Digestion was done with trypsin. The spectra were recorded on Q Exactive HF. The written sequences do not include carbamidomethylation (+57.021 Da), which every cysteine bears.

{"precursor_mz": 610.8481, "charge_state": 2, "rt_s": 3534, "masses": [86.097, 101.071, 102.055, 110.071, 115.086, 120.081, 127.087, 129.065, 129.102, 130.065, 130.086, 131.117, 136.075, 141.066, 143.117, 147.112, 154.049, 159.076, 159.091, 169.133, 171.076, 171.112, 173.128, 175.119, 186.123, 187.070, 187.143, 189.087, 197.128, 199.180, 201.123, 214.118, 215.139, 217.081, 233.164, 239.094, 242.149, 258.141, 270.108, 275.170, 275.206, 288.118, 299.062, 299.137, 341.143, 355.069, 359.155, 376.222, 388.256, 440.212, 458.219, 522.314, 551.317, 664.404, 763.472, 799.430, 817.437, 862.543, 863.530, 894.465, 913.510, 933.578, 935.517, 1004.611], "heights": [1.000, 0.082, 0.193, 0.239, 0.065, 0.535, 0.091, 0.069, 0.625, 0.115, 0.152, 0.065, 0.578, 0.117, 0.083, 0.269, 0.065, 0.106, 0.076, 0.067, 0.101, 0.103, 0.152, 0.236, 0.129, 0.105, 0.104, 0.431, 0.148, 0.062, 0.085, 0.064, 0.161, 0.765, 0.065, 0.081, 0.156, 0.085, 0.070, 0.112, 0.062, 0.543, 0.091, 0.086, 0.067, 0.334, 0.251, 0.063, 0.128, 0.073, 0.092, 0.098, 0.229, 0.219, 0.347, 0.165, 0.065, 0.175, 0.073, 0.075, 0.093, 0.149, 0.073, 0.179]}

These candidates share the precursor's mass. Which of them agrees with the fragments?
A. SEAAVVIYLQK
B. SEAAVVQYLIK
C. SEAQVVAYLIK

The answer is A. Ion matches (b and y): 13 for A, 10 for B and 5 for C.

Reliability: 0.99
Fragment ions: 86.10 (immonium L/I) | 101.07 (immonium Q) | 102.06 (immonium E) | 129.10 (y(1)-18) | 130.09 (y(1)-17) | 136.08 (immonium Y) | 143.12 (internal-AV-28) | 147.11 (y(1)) | 171.11 (internal-AV) | 189.09 (a(2)) | 217.08 (b(2)) | 242.15 (internal-LQ) | 258.14 (y(2)-17) | 270.11 (b(3)-18) | 275.17 (y(2)) | 288.12 (b(3)) | 341.14 (b(4)-18) | 359.16 (b(4)) | 376.22 (internal-VIY) | 388.26 (y(3)) | 440.21 (b(5)-18) | 458.22 (b(5)) | 551.32 (y(4)) | 664.40 (y(5)) | 763.47 (y(6)) | 862.54 (y(7)) | 933.58 (y(8)) | 1004.61 (y(9))